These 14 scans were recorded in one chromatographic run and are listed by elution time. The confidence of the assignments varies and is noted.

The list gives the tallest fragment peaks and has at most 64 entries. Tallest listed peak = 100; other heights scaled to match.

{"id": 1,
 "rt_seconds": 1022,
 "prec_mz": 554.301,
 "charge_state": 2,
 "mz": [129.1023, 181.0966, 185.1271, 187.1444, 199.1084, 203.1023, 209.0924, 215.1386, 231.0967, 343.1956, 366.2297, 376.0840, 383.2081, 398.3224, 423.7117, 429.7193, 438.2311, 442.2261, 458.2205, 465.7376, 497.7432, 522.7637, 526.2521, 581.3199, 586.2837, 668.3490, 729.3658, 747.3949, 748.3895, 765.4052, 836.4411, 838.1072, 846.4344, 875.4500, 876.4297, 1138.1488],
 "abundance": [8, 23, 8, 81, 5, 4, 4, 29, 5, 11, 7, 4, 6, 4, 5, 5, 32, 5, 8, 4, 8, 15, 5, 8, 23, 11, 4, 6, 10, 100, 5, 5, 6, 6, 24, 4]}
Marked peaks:
- 366.2297: y3
- 581.3199: y5
- 668.3490: y6
- 765.4052: y7
- 383.2081: y7++
- 215.1386: b2
- 343.1956: b3
- 747.3949: y7-H2O
- 748.3895: y7-NH3
- 875.4500: y8-H2O
- 876.4297: y8-NH3
- 438.2311: y8-H2O++
- 187.1444: a2
Rank 1: TLQPSSQNTK(+4) (confidence 99%)
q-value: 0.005
Protein match: Chromatin assembly factor 1 subunit B (CHAF1B, Q13112)
Organism: Homo sapiens
Measured neutral mass: 1106.587 Da

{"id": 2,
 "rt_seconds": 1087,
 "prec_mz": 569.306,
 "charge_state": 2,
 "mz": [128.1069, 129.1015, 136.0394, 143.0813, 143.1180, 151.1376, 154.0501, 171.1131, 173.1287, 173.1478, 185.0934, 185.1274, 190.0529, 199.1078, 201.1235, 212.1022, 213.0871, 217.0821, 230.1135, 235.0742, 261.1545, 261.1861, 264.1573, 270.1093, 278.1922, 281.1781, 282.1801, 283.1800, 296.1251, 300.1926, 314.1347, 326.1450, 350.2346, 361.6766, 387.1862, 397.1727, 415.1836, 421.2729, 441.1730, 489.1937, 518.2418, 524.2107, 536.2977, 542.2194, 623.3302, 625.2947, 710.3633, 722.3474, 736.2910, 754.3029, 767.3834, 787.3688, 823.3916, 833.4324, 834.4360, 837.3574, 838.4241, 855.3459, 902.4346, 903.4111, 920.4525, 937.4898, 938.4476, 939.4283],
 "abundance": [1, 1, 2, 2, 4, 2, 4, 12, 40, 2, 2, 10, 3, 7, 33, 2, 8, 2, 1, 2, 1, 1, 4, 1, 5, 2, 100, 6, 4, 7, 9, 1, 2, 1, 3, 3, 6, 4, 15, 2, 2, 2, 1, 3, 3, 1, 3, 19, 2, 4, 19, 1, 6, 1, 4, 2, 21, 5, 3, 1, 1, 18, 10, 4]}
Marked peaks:
- 151.1376: y1
- 350.2346: y3
- 421.2729: y4
- 536.2977: y5
- 623.3302: y6
- 710.3633: y7
- 767.3834: y8
- 838.4241: y9
- 937.4898: y10
- 201.1235: b2
- 300.1926: b3
- 261.1861: y2-H2O
- 282.1801: b3-H2O
- 173.1287: a2
- 143.0813: internal AA
- 143.1180: internal VA-CO
- 171.1131: internal VA
Rank 1: TVVAGSSDAAQK(+4) (confidence 99%)
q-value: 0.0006
Protein match: Putative hydrolase DDAH2 (DDAH2, O95865)
Organism: Homo sapiens
Measured neutral mass: 1136.597 Da

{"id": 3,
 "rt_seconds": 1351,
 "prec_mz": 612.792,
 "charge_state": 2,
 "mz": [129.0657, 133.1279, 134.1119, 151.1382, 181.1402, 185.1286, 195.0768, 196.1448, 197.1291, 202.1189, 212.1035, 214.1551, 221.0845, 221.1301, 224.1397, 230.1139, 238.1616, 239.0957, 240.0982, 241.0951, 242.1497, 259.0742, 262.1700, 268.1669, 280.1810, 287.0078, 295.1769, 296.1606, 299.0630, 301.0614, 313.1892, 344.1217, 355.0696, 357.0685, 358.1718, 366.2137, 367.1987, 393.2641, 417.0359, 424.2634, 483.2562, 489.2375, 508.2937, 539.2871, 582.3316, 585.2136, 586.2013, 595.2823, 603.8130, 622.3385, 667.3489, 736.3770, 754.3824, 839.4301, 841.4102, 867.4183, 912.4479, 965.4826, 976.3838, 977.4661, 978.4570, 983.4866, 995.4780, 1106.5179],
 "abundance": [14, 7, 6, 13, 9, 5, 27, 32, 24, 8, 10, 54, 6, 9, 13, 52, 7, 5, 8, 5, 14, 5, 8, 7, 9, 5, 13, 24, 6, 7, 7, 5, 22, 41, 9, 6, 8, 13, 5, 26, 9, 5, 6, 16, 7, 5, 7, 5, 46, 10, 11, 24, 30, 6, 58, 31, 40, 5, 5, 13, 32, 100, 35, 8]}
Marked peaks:
- 151.1382: y1
- 280.1810: y2
- 393.2641: y3
- 508.2937: y4
- 622.3385: y5
- 736.3770: y6
- 867.4183: y7
- 995.4780: y8
- 230.1139: b2
- 358.1718: b3
- 133.1279: y1-H2O
- 134.1119: y1-NH3
- 262.1700: y2-H2O
- 977.4661: y8-H2O
- 978.4570: y8-NH3
- 489.2375: y8-H2O++
- 1106.5179: y9-NH3
- 212.1035: b2-H2O
- 202.1189: a2
- 344.1217: internal NND
Rank 1: TQQMNNDLEK(+4) (confidence 90%)
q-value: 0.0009
Protein match: Girdin (CCDC88A, Q3V6T2)
Organism: Homo sapiens
Measured neutral mass: 1223.569 Da

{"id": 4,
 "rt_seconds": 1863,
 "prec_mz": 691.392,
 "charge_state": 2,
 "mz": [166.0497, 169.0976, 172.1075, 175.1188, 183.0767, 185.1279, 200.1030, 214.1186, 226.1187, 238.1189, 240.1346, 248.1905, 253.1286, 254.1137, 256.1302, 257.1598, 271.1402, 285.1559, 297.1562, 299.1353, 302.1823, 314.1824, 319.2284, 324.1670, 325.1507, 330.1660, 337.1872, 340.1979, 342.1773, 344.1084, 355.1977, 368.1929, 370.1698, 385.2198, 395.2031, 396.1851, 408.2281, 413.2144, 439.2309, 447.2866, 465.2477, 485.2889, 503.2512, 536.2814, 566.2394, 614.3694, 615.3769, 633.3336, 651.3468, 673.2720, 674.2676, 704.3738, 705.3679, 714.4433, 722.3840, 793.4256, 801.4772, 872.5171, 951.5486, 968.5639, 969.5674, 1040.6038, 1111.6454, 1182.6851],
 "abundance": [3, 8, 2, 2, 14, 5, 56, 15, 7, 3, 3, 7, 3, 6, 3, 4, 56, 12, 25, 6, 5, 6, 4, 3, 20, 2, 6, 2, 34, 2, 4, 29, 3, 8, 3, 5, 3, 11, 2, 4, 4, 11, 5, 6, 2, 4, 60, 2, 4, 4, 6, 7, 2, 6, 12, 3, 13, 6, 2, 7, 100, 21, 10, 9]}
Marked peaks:
- 248.1905: y2
- 319.2284: y3
- 447.2866: y4
- 615.3769: y6
- 714.4433: y7
- 801.4772: y8
- 872.5171: y9
- 969.5674: y10
- 485.2889: y10++
- 1040.6038: y11
- 1111.6454: y12
- 1182.6851: y13
- 200.1030: b2
- 271.1402: b3
- 342.1773: b4
- 413.2144: b5
- 951.5486: y10-H2O
- 183.0767: b2-NH3
- 253.1286: b3-H2O
- 254.1137: b3-NH3
- 324.1670: b4-H2O
- 325.1507: b4-NH3
- 395.2031: b5-H2O
- 396.1851: b5-NH3
- 172.1075: a2
- 314.1824: a4
- 385.2198: a5
- 169.0976: internal AP
- 214.1186: internal AAA
- 238.1189: internal PAS-H2O
- 240.1346: internal AAP
- 256.1302: internal PAS
- 297.1562: internal PAQ
- 355.1977: internal PASV
- 368.1929: internal PAQA
- 465.2477: internal PAQAP
Rank 1: AQAAAPASVPAQAPK(+4) (confidence 99%)
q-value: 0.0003
Protein match: Large ribosomal subunit protein eL29 (RPL29, P47914)
Organism: Homo sapiens
Measured neutral mass: 1380.769 Da

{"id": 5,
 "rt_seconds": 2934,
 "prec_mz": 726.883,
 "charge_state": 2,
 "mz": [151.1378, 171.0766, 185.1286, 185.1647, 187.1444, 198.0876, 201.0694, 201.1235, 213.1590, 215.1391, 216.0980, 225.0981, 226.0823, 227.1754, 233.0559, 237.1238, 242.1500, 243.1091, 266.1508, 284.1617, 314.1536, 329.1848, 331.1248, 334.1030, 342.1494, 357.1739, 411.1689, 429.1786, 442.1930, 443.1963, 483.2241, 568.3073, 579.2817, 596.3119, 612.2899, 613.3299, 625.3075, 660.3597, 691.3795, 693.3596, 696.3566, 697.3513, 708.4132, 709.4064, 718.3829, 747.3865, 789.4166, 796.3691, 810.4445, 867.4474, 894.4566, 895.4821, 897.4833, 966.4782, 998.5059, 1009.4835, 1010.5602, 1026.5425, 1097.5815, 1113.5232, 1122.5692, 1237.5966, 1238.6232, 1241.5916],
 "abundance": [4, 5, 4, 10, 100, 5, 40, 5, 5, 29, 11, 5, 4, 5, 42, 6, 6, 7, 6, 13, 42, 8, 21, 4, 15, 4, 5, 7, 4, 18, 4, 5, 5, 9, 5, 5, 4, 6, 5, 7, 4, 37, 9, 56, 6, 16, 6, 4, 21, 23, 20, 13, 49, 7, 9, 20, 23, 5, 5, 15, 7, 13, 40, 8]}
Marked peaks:
- 151.1378: y1
- 709.4064: y7
- 810.4445: y8
- 897.4833: y9
- 1010.5602: y10
- 1238.6232: y11
- 215.1391: b2
- 443.1963: b3
- 625.3075: b5-H2O
- 187.1444: a2
- 411.1689: internal C[+125.0477]LS-H2O
- 429.1786: internal C[+125.0477]LS
Rank 1: TLC[+125.0477]LSTPSSSTVK[+4.0251] (confidence 85%)
Protein match: Histone-lysine N-methyltransferase 2A (KMT2A, Q03164)
Organism: Homo sapiens
Measured neutral mass: 1451.751 Da

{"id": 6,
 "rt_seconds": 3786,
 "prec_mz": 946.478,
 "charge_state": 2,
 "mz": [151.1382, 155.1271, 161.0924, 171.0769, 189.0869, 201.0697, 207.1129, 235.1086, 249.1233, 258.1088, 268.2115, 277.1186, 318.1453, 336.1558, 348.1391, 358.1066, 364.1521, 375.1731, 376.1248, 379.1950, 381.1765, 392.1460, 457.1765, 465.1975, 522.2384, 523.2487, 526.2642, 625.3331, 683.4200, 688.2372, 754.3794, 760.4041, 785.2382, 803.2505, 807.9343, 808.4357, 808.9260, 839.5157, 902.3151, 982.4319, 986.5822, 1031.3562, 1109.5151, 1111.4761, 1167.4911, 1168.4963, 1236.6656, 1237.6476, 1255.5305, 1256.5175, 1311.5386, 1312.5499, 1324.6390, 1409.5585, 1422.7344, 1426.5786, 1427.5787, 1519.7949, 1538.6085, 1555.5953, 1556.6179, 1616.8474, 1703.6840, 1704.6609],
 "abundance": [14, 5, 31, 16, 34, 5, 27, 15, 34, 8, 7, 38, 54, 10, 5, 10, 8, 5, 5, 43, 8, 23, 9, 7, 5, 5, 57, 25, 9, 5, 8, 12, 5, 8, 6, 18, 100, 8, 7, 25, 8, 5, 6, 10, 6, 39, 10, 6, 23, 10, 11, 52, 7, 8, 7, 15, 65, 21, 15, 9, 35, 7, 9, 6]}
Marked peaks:
- 155.1271: y1
- 268.2115: y2
- 683.4200: y6
- 839.5157: y8
- 986.5822: y9
- 1236.6656: y11
- 1422.7344: y13
- 1519.7949: y14
- 760.4041: y14++
- 1616.8474: y15
- 808.9260: y15++
- 258.1088: b3-H2O
Rank 1: SSTPPGESYFGVSSLQLK(+8) (confidence 95%)
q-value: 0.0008
Protein match: Serine/arginine repetitive matrix protein 2 (SRRM2, Q9UQ35)
Organism: Homo sapiens
Measured neutral mass: 1890.941 Da

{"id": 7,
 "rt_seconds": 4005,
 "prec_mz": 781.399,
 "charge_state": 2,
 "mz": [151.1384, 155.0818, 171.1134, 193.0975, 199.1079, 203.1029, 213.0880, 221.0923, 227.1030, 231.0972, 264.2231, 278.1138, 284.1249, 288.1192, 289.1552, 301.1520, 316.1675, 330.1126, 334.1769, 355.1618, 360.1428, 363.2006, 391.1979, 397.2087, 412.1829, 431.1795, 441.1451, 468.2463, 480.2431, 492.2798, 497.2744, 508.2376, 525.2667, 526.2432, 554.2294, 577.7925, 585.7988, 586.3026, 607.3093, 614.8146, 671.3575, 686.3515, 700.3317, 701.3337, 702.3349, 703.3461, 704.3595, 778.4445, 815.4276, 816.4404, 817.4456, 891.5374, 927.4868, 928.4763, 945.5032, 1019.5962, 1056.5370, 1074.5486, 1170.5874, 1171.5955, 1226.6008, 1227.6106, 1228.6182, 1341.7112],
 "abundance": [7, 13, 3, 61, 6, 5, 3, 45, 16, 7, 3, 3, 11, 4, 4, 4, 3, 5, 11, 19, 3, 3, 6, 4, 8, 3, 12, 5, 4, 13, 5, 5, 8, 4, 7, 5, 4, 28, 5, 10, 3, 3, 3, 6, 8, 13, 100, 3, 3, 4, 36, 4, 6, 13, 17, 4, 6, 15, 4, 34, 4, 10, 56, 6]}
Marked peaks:
- 151.1384: y1
- 264.2231: y2
- 492.2798: y3
- 607.3093: y4
- 704.3595: y5
- 817.4456: y6
- 945.5032: y7
- 1074.5486: y8
- 1171.5955: y9
- 586.3026: y9++
- 1228.6182: y10
- 614.8146: y10++
- 1341.7112: y11
- 671.3575: y11++
- 221.0923: b2
- 334.1769: b3
- 391.1979: b4
- 686.3515: y5-H2O
- 927.4868: y7-H2O
- 928.4763: y7-NH3
- 1056.5370: y8-H2O
- 577.7925: y9-NH3++
- 316.1675: b3-H2O
- 193.0975: a2
- 363.2006: a4
- 155.0818: internal GP
- 171.1134: internal LG
- 199.1079: internal PE-CO
- 213.0880: internal PD
- 227.1030: internal PE
- 284.1249: internal GPE
- 355.1618: internal PEQ
- 397.2087: internal LGPE
- 412.1829: internal GPEQ
- 441.1451: internal PDC[+125.0477]
- 468.2463: internal PEQL
- 554.2294: internal LPDC[+125.0477]
Rank 1: GYLGPEQLPDC[+125.0477]LK[+4.0251] (confidence 90%)
Protein match: Malate dehydrogenase, mitochondrial (MDH2, P40926)
Organism: Homo sapiens
Measured neutral mass: 1560.783 Da

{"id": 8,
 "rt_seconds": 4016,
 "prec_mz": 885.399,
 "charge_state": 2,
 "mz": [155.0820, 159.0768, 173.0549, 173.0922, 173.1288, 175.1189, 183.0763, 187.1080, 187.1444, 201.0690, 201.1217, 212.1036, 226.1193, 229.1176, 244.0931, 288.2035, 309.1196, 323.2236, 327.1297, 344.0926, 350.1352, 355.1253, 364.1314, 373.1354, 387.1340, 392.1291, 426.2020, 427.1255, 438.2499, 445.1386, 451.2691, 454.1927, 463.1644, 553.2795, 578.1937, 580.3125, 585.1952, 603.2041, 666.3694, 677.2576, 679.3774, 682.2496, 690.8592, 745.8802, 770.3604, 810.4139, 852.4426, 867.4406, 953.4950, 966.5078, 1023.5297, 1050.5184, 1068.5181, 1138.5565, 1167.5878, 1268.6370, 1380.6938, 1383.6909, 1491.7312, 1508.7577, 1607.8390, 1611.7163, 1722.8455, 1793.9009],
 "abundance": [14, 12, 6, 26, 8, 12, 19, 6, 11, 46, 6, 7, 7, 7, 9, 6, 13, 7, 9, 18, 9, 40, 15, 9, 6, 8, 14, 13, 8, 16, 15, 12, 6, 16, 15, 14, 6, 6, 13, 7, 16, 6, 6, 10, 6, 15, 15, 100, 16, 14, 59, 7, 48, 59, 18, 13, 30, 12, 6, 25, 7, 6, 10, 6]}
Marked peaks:
- 323.2236: y3
- 438.2499: y4
- 553.2795: y5
- 666.3694: y6
- 852.4426: y7
- 953.4950: y8
- 1068.5181: y9
- 1167.5878: y10
- 1268.6370: y11
- 1611.7163: y13
- 159.0768: b2
- 387.1340: b3
- 603.2041: b5
- 1050.5184: y9-H2O
- 585.1952: b5-H2O
Rank 1: SAC[+125.0477]DTVDTWLDDTAK[+4.0251] (confidence 90%)
Protein match: Cytoplasmic dynein 1 heavy chain 1 (DYNC1H1, Q14204)
Organism: Homo sapiens
Measured neutral mass: 1768.783 Da

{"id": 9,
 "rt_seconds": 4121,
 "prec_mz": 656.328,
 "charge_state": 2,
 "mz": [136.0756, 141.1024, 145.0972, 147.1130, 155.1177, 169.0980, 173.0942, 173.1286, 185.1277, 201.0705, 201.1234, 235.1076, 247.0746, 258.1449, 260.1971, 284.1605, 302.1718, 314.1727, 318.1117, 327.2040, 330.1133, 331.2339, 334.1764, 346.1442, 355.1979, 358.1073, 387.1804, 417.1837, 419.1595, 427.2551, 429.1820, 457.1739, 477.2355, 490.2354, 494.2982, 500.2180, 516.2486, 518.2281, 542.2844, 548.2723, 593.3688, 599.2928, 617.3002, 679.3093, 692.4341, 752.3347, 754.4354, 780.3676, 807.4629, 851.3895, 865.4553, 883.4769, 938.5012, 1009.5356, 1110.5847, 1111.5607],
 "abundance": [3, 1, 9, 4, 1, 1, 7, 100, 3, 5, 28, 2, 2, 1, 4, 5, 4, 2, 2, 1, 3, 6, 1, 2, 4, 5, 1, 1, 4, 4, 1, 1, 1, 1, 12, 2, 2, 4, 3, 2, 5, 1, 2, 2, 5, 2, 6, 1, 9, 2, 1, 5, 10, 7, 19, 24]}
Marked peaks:
- 185.1277: y1
- 314.1727: y2
- 427.2551: y3
- 542.2844: y4
- 754.4354: y6
- 883.4769: y7
- 201.1234: b2
- 429.1820: b3
- 173.1286: a2
- 330.1133: internal C[+125.0477]E-CO
- 358.1073: internal C[+125.0477]E
- 457.1739: internal C[+125.0477]EV
Rank 1: SIC[+125.0477]EVLDLER[+10.0083] (confidence 85%)
Protein match: Protein DEK (DEK, P35659)
Organism: Homo sapiens
Measured neutral mass: 1310.641 Da

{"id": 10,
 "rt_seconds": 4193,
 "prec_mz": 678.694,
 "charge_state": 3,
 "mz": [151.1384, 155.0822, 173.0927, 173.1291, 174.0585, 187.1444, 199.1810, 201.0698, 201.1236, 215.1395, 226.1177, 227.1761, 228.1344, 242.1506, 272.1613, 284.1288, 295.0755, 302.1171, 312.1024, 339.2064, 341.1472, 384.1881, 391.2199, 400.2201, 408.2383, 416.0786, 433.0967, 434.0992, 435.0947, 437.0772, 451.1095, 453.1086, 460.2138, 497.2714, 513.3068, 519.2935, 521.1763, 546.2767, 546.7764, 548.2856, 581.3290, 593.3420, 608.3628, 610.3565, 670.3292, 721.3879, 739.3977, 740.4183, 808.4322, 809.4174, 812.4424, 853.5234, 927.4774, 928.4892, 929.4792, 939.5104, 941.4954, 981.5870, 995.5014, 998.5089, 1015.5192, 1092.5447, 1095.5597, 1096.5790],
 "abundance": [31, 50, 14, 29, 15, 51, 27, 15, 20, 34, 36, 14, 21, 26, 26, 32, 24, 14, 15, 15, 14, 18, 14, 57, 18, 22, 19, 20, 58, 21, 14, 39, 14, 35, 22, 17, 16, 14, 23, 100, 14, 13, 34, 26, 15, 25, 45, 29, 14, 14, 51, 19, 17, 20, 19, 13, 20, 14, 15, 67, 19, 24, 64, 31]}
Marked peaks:
- 151.1384: y1
- 408.2383: y3
- 608.3628: y5
- 812.4424: y7
- 941.4954: y8
- 998.5089: y9
- 1095.5597: y10
- 548.2856: y10++
- 384.1881: b4
- 497.2714: b5
- 610.3565: b6
- 739.3977: b7
- 939.5104: b9
- 721.3879: b7-H2O
- 228.1344: a3
- 341.1472: internal PGEG
- 581.3290: internal PQLLE
Rank 1: TGPQLLELSPGEGFSIQEK(+4) (confidence 99%)
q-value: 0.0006
Protein match: Dystonin (DST, Q03001)
Organism: Homo sapiens
Measured neutral mass: 2033.060 Da

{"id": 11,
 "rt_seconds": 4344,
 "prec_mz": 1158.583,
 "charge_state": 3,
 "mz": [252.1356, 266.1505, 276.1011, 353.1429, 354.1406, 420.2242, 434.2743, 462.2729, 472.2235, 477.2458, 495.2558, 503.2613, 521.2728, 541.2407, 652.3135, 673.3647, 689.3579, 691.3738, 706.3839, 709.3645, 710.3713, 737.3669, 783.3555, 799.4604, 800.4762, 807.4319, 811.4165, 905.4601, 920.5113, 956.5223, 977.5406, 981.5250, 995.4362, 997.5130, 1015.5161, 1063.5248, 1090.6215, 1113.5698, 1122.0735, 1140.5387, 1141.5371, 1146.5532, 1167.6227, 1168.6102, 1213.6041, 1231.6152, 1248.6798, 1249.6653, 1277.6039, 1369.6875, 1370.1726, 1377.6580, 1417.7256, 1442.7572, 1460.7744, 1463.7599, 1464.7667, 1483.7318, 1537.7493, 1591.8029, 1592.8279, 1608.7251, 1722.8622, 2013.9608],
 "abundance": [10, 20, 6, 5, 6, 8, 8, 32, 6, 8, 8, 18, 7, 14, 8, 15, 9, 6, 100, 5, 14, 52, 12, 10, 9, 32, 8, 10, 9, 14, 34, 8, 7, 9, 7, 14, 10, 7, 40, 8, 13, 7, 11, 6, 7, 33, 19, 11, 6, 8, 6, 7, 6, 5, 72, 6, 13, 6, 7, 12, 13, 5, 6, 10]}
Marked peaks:
- 706.3839: y6
- 807.4319: y7
- 920.5113: y8
- 977.5406: y9
- 1090.6215: y10
- 1248.6798: y12
- 1460.7744: y14
- 1591.8029: y15
- 1722.8622: y16
- 1122.0735: y22++
- 276.1011: b3
- 541.2407: b6
- 737.3669: b8
- 905.4601: b10
- 1063.5248: b12
- 1231.6152: b14
- 2013.9608: b22
- 495.2558: y4-NH3
- 689.3579: y6-NH3
- 673.3647: y13-H2O++
- 1442.7572: y14-H2O
- 477.2458: b6-CH4SO
- 1167.6227: b14-CH4SO
- 1213.6041: b14-H2O
- 252.1356: internal PPG
- 266.1505: internal PPA
- 420.2242: internal PAPPG
- 462.2729: internal PPAPV
- 521.2728: internal PPGPAT
Rank 1: GAM(ox)PPAPVPAGTPAPPGPATMMPDGTLGLTPPTTER(+6) (confidence 90%)
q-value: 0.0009
Protein match: Non-POU domain-containing octamer-binding protein (NONO, Q15233)
Organism: Homo sapiens
Measured neutral mass: 3472.727 Da

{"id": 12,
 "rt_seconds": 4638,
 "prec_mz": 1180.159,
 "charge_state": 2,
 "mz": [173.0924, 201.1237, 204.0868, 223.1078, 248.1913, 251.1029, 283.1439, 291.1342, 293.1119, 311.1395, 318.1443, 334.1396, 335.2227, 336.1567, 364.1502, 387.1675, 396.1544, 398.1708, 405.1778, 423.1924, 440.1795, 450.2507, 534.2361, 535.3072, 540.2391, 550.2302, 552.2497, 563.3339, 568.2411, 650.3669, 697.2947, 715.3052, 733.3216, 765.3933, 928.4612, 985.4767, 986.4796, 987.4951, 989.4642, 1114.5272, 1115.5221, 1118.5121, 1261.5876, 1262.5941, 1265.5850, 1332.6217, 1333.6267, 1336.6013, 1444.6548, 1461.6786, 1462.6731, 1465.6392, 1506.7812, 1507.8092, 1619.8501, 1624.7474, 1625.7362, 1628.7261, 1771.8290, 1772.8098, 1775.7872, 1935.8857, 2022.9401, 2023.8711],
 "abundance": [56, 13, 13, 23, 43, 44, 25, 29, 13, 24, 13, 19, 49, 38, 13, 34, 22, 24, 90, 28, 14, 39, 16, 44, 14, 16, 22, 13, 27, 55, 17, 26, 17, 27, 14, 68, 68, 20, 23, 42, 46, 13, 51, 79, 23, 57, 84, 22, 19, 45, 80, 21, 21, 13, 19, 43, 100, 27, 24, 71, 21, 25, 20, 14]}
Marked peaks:
- 535.3072: y5
- 1506.7812: y15
- 1619.8501: y16
- 201.1237: b2
Rank 1: TVLGQQILGQLDSSSLALPSEAK(+4) (confidence 50%)
Measured neutral mass: 2358.303 Da

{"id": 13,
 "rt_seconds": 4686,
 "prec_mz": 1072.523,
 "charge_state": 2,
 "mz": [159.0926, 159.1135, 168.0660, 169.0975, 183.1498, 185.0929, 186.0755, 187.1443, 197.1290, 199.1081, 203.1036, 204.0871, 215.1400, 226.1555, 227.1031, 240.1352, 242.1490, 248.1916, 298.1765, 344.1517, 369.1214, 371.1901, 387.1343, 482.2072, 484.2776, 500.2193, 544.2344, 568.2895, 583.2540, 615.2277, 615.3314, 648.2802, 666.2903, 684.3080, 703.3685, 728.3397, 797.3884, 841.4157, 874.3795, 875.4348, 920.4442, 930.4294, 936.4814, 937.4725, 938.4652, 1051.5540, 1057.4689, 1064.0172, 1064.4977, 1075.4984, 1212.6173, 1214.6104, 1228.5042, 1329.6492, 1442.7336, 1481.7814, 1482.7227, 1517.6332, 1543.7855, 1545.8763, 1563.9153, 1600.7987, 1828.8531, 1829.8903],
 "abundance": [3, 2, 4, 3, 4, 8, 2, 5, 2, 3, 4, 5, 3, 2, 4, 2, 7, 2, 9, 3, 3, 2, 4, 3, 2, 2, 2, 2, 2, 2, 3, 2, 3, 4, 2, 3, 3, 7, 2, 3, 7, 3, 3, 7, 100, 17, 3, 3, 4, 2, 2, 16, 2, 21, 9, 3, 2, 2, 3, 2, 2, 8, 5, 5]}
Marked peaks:
- 242.1490: y2
- 371.1901: y3
- 484.2776: y4
- 841.4157: y7
- 938.4652: y8
- 1051.5540: y9
- 1214.6104: y10
- 1329.6492: y11
- 1442.7336: y12
- 1543.7855: y13
- 1600.7987: y14
- 1828.8531: y15
- 203.1036: b2
- 544.2344: b4
- 930.4294: b8
- 920.4442: y8-H2O
- 185.0929: b2-H2O
- 298.1765: b3-H2O
- 583.2540: b5-H2O
- 684.3080: b6-H2O
- 797.3884: b7-H2O
- 1064.0172: parent-NH3++
- 187.1443: internal TL-CO
- 197.1290: internal TL-H2O
- 199.1081: internal PE-CO
- 215.1400: internal TL
- 227.1031: internal PE
- 369.1214: internal C[+125.0477]GT-H2O
- 387.1343: internal C[+125.0477]GT
- 500.2193: internal TLC[+125.0477]G
Rank 1: TTLC[+125.0477]GTLDYLPPEMIEGR[+10.0083] (confidence 90%)
Protein match: Aurora kinase A (AURKA, O14965)
Organism: Homo sapiens
Measured neutral mass: 2143.031 Da

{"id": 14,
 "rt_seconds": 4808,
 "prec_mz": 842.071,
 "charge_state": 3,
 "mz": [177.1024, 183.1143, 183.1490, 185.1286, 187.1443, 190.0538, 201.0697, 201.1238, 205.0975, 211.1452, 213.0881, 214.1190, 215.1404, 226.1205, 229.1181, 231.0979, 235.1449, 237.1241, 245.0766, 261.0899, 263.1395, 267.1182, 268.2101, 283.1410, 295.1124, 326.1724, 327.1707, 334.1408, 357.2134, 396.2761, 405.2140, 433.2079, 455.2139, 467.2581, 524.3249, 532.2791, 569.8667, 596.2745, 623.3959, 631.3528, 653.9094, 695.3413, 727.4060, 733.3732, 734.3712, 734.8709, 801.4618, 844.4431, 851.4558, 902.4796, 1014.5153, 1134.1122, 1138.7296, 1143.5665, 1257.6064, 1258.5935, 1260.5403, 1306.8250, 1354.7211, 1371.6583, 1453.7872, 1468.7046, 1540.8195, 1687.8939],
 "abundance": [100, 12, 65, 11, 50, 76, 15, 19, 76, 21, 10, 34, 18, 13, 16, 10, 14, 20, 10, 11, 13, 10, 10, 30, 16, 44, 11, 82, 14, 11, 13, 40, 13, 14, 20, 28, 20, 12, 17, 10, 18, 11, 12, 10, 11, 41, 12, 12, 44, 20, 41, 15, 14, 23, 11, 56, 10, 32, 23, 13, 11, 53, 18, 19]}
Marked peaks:
- 268.2101: y2
- 396.2761: y3
- 524.3249: y4
- 623.3959: y5
- 851.4558: y6
- 1014.5153: y7
- 1143.5665: y8
- 1258.5935: y9
- 1371.6583: y10
- 1468.7046: y11
- 734.8709: y11++
- 205.0975: b2
- 334.1408: b3
- 433.2079: b4
- 532.2791: b5
- 695.3413: b6
- 177.1024: a2
- 405.2140: a4
- 183.1490: internal PI-CO
- 201.1238: internal EV-CO
- 211.1452: internal PI
- 213.0881: internal TE-H2O
- 229.1181: internal EV
- 231.0979: internal TE
- 235.1449: internal VY-CO
- 245.0766: internal DE
- 263.1395: internal VY
- 267.1182: internal YM-CO
- 295.1124: internal YM
- 326.1724: internal PID
- 455.2139: internal EPID
Rank 1: GFEVVYMTEPIDEYC[+125.0477]VQQLK[+8.0142] (confidence 90%)
Measured neutral mass: 2523.191 Da

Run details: Source species: Homo sapiens. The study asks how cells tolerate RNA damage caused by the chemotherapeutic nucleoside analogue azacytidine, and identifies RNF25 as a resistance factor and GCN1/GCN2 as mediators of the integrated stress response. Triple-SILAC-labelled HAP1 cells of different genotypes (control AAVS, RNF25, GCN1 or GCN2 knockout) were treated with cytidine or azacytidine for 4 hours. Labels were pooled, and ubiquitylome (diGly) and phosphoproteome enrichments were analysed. Conditions of this sample: strain: HAP1; material: cells; dose: 5 µM; time: 4 hours; extract: diGly (ubiquitin remnant) peptide enrichment. The proteins underwent trypsin digestion. The peptide ions were fragmented by HCD; the mass spectrometer was Q Exactive Plus.